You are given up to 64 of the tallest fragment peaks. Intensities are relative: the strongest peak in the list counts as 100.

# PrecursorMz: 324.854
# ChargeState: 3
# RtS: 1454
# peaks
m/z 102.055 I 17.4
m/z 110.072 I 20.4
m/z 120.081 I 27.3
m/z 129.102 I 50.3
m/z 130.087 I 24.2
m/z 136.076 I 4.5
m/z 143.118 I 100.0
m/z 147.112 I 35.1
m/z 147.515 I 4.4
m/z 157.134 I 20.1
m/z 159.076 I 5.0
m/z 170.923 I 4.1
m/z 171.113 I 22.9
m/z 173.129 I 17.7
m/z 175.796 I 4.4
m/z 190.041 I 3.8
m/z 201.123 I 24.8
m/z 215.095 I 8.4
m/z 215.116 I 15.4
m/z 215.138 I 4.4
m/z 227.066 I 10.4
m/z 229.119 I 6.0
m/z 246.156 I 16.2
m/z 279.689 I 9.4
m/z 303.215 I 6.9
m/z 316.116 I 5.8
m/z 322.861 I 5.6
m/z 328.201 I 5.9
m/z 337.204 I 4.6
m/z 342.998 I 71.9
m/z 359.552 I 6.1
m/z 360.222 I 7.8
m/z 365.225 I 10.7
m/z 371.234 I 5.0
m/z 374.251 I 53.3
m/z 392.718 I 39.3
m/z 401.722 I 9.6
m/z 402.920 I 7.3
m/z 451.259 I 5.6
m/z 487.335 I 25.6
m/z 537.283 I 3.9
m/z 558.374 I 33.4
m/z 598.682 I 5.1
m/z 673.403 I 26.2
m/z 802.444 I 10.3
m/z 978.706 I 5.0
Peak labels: 102.055 (E immonium), 129.102 (y1-H2O), 130.087 (y1-NH3), 143.118 (a2), 147.112 (y1), 171.113 (b2), 201.123 (internal VE-CO), 229.119 (internal VE), 279.689 (y5++), 303.215 (y2), 316.116 (internal EDA), 328.201 (y6-H2O++), 337.204 (y6++), 374.251 (y3), 392.718 (y7-H2O++), 401.722 (y7++), 451.259 (y8++), 487.335 (y4), 558.374 (y5), 673.403 (y6), 802.444 (y7)
Candidate peptides: {"AVEDAIARK": 0.99}
Modifications: none | Chemical formula: C41H73N13O14 | Share of listed intensity explained: 64% | Backbone bonds with an ion: 8 of 8 | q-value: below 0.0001 | Protein's organism: Mus musculus | Residues whose order the peaks leave open: none

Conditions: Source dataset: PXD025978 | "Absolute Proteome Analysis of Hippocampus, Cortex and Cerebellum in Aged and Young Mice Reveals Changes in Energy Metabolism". The sample comes from Mus musculus. The sample: strain: C57BL/10J; extract: SDS lysate, MED FASP LysC and trypsin digest. The protease used was trypsin. MS2 spectra: HCD, acquired on Q Exactive HF.